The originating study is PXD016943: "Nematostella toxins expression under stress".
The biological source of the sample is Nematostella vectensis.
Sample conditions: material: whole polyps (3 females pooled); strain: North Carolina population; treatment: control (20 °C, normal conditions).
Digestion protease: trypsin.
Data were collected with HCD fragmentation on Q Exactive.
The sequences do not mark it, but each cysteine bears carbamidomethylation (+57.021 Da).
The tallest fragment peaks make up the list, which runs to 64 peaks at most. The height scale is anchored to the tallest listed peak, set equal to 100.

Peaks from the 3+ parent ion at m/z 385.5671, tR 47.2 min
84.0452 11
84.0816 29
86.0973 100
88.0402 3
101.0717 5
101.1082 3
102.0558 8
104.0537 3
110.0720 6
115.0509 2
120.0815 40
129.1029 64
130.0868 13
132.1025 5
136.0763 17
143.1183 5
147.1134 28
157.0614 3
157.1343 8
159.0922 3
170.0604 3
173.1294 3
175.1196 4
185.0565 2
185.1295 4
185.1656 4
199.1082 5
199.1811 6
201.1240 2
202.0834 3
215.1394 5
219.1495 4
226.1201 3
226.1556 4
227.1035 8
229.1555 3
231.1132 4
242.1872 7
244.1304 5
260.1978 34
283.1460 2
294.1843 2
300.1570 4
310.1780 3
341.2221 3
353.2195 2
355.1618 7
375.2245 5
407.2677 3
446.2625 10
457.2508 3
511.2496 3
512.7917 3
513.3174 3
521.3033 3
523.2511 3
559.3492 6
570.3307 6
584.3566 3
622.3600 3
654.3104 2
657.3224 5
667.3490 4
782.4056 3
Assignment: LKPEQLADLK
Estimated confidence: very high, 99%
Elemental formula: C52H91N13O16
Calculated mass: 1153.6707 Da
Precursor error: +7.6 ppm
Explained intensity: 62%
Bond coverage: 7 of 9
Neutral mass: 1153.679 Da
Order not fixed by the main ion series: P3-Q5
Identified fragments: imm E-H2O 84.05, imm K-NH3 84.08, imm L/I 86.10, imm D 88.04, imm Q 101.07, imm K 101.11, imm E 102.06, y1-H2O 129.10, y1-NH3 130.09, y1 147.11, b2 242.19, y2 260.20, int. LAD 300.16, int. PEQ 355.16, y3 375.22, y4 446.26, y8(2+) 457.25, y9-NH3(2+) 512.79, y9(2+) 521.30, y5 559.35, int. PEQLAD 654.31